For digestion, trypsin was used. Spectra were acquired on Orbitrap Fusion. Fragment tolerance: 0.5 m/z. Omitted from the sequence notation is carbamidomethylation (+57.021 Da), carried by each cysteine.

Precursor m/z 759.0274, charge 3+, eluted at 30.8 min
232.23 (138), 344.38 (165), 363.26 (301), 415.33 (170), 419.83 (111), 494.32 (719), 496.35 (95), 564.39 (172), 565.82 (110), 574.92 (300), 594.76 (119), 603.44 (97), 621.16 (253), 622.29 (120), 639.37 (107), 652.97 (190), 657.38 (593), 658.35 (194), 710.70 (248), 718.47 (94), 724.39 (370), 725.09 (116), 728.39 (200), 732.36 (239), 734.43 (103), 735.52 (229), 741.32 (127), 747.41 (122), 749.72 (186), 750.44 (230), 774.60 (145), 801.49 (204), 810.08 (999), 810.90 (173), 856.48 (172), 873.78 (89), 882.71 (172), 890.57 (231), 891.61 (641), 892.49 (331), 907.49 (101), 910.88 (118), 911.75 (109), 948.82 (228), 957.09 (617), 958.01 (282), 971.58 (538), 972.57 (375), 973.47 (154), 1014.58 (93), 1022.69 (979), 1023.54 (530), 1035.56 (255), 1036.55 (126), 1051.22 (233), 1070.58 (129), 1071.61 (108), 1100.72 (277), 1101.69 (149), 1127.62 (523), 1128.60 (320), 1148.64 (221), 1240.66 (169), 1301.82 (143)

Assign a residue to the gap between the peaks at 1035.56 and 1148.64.
The spacing comes out at 113.08. That corresponds to leucine or isoleucine (L/I), residue mass 113.08.

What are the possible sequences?
ATNKPYCSIIGVDQAYMMGR
Estimated confidence: confident

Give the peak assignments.
  232.23 y_2
  363.26 y_3
  494.32 y_4
  657.38 y_5
  728.39 y_6
  856.48 y_7
  971.58 y_8
  1070.58 y_9
  1127.62 y_10
  564.39 y_10^2+
  1240.66 y_11
  621.16 y_11^2+
  415.33 b_4
  1035.56 b_9
  1148.64 b_10
  574.92 b_10^2+
  603.44 b_11^2+
  652.97 b_12^2+
  710.70 b_13^2+
  774.60 b_14^2+
  810.08 b_15^2+
  891.61 b_16^2+
  957.09 b_17^2+
  1022.69 b_18^2+
  1051.22 b_19^2+
  639.37 y_5-H2O
  565.82 b_10-H2O^2+
  882.71 y_15^2+ or b_16-H2O^2+
  658.35 y_5 13C
  972.57 y_8 13C
  1036.55 b_9 13C
  1071.61 y_9 13C
  1128.60 y_10 13C

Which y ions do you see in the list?
y2, y3, y4, y5, y6, y7, y8, y9, y10 and y11.

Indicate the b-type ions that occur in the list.
b4, b9, b10, b11, b12, b13, b14, b15, b16, b17, b18 and b19.

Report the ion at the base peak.
Identity of m/z 810.08: b_15^2+ - the first 15 residues (ATNKPYCSIIGVDQA), charge 2+.